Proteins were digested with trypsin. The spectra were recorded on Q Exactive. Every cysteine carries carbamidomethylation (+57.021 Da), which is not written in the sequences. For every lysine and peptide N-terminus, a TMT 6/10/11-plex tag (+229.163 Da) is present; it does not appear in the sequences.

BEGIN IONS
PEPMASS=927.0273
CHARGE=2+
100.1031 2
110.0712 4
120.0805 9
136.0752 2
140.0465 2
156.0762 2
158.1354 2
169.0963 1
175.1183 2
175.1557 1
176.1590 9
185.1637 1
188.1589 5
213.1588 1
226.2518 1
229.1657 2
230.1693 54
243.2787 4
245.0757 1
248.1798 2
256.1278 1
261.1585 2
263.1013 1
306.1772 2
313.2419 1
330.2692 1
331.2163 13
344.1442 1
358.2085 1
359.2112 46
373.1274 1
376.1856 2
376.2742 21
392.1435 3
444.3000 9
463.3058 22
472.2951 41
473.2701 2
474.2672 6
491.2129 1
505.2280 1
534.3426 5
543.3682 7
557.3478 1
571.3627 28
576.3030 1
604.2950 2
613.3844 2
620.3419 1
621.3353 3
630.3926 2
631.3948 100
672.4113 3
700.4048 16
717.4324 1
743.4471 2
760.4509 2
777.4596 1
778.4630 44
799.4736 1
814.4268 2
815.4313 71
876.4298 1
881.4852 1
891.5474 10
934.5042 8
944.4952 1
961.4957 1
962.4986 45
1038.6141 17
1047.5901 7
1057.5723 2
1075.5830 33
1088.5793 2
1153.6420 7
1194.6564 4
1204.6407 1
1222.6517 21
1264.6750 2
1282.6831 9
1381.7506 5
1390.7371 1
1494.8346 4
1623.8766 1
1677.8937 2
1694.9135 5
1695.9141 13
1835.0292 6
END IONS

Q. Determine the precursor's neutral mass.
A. 1852.040 Da, found by subtracting 1.00728 from the m/z and multiplying the difference by 2.

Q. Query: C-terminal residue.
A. That is lysine (K).

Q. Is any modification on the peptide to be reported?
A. No, none to report.

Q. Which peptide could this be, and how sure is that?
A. ELVEDFIFPASK
Match probability: 99%

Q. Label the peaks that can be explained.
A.
- Imm-F, 120.0805
- PA internal, 169.0963
- LV-CO internal, 185.1637
- LV internal, 213.1588
- cleaved tag, 230.1693
- ED internal, 245.0757
- PAS internal, 256.1278
- FI internal, 261.1585
- DF internal, 263.1013
- a1, 331.2163
- VED internal, 344.1442
- IFP internal, 358.2085
- b1, 359.2112
- DFI internal, 376.1856
- y1, 376.2742
- EDF internal, 392.1435
- a2, 444.3000
- y2, 463.3058
- b2, 472.2951
- VEDF internal, 491.2129
- EDFI internal, 505.2280
- y3, 534.3426
- a3, 543.3682
- b3, 571.3627
- y4-H2O, 613.3844
- y4, 631.3948
- a4, 672.4113
- b4, 700.4048
- y5-H2O, 760.4509
- y5, 778.4630
- b5, 815.4313
- y6, 891.5474
- a6, 934.5042
- b6-H2O, 944.4952
- b6, 962.4986
- y7, 1038.6141
- a7, 1047.5901
- b7-H2O, 1057.5723
- b7, 1075.5830
- y8, 1153.6420
- a8, 1194.6564
- b8-H2O, 1204.6407
- b8, 1222.6517
- y9-H2O, 1264.6750
- y9, 1282.6831
- y10, 1381.7506
- b10, 1390.7371
- y11, 1494.8346

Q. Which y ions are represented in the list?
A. y1, y2, y3, y4, y5, y6, y7, y8, y9, y10 and y11.

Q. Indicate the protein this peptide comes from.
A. ubiquitinyl hydrolase 1 (NEMVEDRAFT_v1g172156, A7SMM5), residues 1470 to 1481.

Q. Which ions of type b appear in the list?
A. b1, b2, b3, b4, b5, b6, b7, b8 and b10.